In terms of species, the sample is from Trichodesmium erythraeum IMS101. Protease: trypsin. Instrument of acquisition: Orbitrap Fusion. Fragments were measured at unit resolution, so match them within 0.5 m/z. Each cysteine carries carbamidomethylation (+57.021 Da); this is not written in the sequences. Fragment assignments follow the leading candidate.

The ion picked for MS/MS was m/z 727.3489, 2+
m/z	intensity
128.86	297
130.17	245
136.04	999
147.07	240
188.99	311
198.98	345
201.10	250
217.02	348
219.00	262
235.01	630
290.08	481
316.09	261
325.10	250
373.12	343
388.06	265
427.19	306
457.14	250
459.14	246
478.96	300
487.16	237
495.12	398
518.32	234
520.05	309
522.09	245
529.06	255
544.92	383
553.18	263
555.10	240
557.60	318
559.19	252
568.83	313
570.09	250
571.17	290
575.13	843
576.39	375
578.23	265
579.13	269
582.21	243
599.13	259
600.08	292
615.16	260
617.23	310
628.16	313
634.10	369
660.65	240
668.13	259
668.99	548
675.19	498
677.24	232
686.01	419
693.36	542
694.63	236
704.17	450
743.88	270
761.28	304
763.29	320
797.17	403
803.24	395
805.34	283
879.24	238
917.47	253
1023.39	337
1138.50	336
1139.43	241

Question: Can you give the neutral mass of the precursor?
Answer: Taking the proton mass 1.00728 off the m/z and then multiplying by 2 gives 1452.683 Da.

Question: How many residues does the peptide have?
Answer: The peptide is 12 residues long.

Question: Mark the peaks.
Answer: {"147.07": "y1+", "373.12": "y3+", "487.16": "y4+", "763.29": "y6+", "1023.39": "y8+", "1138.50": "y9+", "217.02": "b2+", "316.09": "b3+", "198.98": "b2-H2O+", "188.99": "a2+", "1139.43": "y9+ 13C"}

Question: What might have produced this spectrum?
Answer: DTVDMEEFNLLK
Estimated confidence: 99%

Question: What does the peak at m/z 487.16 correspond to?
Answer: m/z 487.16 corresponds to y4+, i.e. the last 4 residues (NLLK), charge 1+.